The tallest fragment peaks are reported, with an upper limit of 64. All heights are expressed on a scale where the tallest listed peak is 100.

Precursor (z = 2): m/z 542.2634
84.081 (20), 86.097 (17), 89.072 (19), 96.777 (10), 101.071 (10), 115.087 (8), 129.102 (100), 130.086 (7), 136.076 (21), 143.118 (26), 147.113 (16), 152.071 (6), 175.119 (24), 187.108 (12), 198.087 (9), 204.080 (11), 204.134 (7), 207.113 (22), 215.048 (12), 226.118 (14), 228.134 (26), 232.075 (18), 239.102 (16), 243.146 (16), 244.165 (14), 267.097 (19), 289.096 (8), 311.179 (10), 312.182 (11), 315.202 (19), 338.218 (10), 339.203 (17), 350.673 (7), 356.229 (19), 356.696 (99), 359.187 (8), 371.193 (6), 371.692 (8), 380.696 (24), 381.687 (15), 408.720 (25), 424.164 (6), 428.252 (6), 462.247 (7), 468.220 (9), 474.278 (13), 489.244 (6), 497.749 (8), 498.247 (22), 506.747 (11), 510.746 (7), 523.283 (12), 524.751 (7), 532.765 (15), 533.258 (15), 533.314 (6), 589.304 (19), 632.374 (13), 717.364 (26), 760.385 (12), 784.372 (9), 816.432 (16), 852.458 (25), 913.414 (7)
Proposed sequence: AC[+57.0215]GYVSNK[+57.0215]K
ID confidence: 0.40
Other candidates: something else (0.60)
Interpreted peaks:
84.081,immonium K-NH3
129.102,y1-H2O
130.086,y1-NH3
136.076,immonium Y
147.113,y1
204.080,a2
232.075,b2
289.096,b3
315.202,y2-NH3
506.747,y8++
533.258,p-H2O++
632.374,y5
852.458,y7

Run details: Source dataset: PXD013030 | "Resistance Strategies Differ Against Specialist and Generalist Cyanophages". Sample conditions: organism: Synechococcus; treatment: cyanophage infection. Digestion enzyme: trypsin. Spectra from Q Exactive, fragmentation method HCD.